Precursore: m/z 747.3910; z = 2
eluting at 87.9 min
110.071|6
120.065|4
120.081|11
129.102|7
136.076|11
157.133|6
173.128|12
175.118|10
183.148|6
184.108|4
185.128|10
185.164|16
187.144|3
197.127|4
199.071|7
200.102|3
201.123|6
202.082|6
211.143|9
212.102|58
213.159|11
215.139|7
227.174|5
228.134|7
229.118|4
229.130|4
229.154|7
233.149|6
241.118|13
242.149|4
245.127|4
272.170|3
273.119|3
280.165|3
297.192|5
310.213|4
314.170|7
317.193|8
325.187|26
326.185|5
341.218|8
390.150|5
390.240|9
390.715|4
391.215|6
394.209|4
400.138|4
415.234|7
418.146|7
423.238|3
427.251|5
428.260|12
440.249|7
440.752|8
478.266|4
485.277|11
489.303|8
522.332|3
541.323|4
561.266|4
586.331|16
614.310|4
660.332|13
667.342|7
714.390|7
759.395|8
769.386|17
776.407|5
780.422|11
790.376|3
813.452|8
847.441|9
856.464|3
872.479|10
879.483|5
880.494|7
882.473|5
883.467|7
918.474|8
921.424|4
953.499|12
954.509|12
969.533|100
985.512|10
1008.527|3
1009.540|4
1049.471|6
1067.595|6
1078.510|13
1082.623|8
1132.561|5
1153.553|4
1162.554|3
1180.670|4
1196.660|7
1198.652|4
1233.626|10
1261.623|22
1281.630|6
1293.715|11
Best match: VLQMLRDEFELT 0.75; alternatively another sequence or form 0.25
Neutral mass: 1492.767 Da
Interpreted peaks: b10 = 1261.62, a2 = 185.16, b2 = 213.16, immonium F = 120.08, a10 = 1233.63, b8 = 985.51, b3 = 341.22, y2-H2O = 215.14, y2 = 233.15, y9 = 1153.55, y1 = 120.07, b7 = 856.46

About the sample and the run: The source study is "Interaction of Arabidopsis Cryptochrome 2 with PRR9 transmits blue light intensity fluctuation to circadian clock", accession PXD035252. Sample origin: Arabidopsis thaliana. Recorded for this sample: genotype: PRR9:PRR9-GFP transgenic; material: seedlings; treatment: blue light 40 µmol m-2 s-1; time: 5 h blue light from ZT0 (ZT5); medium: MS medium with 3% sucrose; extract: GFP-Trap immunoprecipitation of PRR9-GFP, on-bead trypsin digest. Digestion was done with trypsin. Instrument used: Orbitrap Fusion Lumos. Fragmentation used: HCD.